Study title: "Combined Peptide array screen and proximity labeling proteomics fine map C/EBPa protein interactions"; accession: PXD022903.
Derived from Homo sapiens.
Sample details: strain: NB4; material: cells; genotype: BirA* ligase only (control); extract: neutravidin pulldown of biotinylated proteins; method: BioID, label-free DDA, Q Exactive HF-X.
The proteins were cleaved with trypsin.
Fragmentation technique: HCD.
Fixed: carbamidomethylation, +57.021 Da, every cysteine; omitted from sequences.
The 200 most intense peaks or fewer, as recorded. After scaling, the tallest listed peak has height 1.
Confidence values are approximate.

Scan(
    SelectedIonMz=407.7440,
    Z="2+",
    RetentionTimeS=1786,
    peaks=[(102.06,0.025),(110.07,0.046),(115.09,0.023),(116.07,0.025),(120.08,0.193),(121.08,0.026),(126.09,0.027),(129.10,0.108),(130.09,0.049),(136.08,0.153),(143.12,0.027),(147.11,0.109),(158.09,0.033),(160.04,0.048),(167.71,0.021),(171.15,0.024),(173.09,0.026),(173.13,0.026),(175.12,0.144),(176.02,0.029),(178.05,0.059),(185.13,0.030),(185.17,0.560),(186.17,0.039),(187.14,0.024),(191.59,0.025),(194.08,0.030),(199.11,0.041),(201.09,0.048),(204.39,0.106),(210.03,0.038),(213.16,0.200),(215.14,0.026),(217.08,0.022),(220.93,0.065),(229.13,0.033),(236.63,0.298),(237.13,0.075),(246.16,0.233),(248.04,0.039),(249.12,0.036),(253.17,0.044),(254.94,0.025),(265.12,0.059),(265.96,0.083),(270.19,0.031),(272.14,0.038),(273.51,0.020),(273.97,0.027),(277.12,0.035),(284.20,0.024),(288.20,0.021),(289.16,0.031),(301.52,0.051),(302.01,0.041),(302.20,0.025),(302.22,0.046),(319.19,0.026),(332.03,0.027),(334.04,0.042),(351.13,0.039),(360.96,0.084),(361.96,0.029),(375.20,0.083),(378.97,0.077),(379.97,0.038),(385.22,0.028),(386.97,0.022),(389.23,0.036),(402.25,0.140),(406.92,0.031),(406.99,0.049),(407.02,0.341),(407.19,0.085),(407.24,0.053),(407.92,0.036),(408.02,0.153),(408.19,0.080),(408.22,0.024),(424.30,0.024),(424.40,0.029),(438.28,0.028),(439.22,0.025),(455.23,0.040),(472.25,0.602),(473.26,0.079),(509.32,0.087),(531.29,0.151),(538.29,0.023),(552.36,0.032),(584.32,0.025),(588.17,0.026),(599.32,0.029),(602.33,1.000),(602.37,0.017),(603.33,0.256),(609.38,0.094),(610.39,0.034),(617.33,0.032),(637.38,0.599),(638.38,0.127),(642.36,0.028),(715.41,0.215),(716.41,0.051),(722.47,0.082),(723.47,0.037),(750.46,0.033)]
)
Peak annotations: {"102.06": "Imm-E", "158.09": "y1-17", "175.12": "y1", "185.17": "a2", "186.17": "a2 isotope", "213.16": "b2", "272.14": "y2-17", "284.20": "b3", "289.16": "y2", "385.22": "y3-17", "402.25": "y3", "531.29": "y4", "584.32": "y5-18", "602.33": "y5", "603.33": "y5 isotope", "715.41": "y6", "716.41": "y6 isotope"}
Candidates, best first:
1. VLAELNR, probability 99%
Modifications: none | Elemental formula: C35H63N11O11 | Precursor mass error: +3.2 ppm | Bonds covered: 6 of 6 | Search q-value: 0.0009 | Organism: Homo sapiens | Order not shown by the fragments: none
Looks chimeric with: LRPAAAGLPEAR/3 at m/z 407.91, with y2 246.16, b2 270.19, y3 375.20, b4 438.28, y4 472.25, b5 509.32, b7 637.38, y6 642.36, b8 750.46